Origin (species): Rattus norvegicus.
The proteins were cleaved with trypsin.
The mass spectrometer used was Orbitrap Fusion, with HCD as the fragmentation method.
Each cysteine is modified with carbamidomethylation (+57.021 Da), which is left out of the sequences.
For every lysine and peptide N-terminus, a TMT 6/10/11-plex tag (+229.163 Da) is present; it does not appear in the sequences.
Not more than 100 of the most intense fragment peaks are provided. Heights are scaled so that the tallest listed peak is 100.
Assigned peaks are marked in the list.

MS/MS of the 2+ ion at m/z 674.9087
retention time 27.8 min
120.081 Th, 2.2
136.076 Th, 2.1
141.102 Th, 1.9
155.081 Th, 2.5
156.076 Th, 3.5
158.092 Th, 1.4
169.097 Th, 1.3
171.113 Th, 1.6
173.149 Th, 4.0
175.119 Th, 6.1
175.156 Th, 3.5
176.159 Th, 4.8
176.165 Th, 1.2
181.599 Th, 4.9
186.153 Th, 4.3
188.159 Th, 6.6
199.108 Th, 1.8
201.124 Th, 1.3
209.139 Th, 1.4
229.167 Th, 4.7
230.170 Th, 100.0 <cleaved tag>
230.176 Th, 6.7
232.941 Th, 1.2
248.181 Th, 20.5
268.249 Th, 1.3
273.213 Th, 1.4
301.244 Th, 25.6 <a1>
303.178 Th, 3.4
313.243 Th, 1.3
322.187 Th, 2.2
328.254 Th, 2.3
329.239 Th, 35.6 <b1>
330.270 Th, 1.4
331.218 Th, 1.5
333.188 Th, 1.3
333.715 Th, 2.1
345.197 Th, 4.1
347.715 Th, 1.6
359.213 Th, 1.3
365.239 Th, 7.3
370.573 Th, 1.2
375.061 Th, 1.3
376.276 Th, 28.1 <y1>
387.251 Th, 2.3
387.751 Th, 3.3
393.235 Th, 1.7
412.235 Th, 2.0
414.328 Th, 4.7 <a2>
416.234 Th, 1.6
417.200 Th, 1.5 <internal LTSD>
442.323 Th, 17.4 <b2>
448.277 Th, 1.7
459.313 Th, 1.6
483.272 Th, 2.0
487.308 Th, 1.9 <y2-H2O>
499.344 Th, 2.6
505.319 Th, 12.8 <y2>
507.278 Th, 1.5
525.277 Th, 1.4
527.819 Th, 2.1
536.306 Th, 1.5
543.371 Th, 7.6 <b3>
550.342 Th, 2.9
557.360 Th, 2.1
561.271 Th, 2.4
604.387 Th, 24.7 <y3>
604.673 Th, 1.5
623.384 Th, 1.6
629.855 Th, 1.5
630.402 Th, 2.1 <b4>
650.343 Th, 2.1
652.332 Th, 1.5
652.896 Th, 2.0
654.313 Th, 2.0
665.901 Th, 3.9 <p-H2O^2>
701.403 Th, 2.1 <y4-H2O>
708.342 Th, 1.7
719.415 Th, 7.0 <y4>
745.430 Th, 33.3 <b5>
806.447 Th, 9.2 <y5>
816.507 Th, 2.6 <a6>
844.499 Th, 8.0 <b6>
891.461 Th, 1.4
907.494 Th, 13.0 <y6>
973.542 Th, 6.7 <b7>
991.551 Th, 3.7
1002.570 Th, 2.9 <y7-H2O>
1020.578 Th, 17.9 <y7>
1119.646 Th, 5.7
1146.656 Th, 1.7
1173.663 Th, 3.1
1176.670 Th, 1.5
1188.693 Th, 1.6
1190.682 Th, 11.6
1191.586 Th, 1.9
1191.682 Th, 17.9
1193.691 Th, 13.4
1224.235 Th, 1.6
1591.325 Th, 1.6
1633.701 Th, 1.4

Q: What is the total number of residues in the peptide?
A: 8 residues.

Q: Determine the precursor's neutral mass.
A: Subtract 1.00728 from the m/z and multiply the result by 2: 1347.803 Da.

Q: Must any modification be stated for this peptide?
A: Modifications to report: none.

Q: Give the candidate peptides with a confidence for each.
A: VLTSDVEK
Conf.: very strong
Other contenders: none close